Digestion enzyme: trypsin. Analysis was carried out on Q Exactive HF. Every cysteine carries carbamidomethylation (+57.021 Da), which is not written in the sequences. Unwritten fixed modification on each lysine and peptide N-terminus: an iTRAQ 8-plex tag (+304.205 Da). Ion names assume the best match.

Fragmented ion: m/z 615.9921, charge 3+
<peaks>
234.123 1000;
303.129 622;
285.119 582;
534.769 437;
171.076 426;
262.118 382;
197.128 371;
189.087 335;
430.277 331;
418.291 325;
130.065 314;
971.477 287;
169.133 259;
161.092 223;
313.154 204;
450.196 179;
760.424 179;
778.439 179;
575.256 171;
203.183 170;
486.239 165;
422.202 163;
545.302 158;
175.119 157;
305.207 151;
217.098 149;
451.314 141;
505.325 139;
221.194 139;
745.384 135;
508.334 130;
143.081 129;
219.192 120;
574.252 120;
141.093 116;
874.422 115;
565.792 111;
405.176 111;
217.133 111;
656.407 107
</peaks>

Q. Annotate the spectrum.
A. 175.119 = y1 +R; 430.277 = y4 +GVV; 545.302 = y5 +N(deam); 745.384 = y7 +EA; 874.422 = y8 +E; 971.477 = y9 +P; 486.239 = y9^2+; 534.769 = y10^2+ +P; 418.291 = b1 +I; 505.325 = b2 +S; 778.439 = b4 +WS; 760.424 = b4-H2O

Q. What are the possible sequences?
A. ISWSPPEEAN(deam)GVVR, probability 99%

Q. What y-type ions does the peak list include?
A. y1, y4, y5, y7, y8, y9 and y10.

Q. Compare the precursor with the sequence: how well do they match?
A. Taking 615.9931 as the calculated m/z, the error equals -1.7 ppm.